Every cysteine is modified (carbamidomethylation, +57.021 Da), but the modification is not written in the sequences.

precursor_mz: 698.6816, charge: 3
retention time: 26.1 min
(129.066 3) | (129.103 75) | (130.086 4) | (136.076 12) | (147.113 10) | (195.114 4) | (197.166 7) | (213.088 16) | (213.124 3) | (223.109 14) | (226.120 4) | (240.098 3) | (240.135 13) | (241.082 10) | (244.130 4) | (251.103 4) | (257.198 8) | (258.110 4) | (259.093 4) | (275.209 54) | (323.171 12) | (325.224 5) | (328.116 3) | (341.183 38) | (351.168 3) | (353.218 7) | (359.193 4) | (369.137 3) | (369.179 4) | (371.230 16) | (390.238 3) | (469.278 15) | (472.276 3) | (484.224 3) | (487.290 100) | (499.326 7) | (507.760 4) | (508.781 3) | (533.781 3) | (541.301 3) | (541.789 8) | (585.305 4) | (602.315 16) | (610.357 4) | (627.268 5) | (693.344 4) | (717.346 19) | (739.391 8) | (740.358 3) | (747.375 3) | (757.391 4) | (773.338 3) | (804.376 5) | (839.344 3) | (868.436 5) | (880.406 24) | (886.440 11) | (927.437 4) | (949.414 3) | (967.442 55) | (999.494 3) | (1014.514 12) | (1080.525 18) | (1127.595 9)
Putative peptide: KIEKEEEQLSYDDPDKK
Est. probability: 99%
Modified residues: none
Molecular formula: C90H144N22O35
Monoisotopic mass: 2093.0164 Da
Precursor error: +3.1 ppm
Explained intensity: 81%
Backbone bonds with an ion: 11 of 16
Order taken from the database: K1-E3, E5-Q8
Matched peaks:
129.103	y1-H2O
130.086	y1-NH3
136.076	imm(Y)
147.113	y1
213.088	DP internal
223.109	SY-CO internal
240.098	EQ-H2O internal
241.082	EE-H2O internal
244.130	DK internal
251.103	SY internal
257.198	y2-H2O
258.110	EQ internal
259.093	EE internal
275.209	y2
328.116	DDP internal
341.183	PDK internal
353.218	b3-H2O
371.230	b3
390.238	y3
469.278	y4-H2O
484.224	y8^2
487.290	y4
499.326	b4
507.760	b8^2
602.315	y5
610.357	b5-H2O
717.346	y6
804.376	b13^2
868.436	b7-H2O
880.406	y7
967.442	y8
1014.514	b8
1080.525	y9
1127.595	b9

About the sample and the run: Taxon: Homo sapiens. The proteins underwent trypsin digestion. Fragmentation technique: HCD.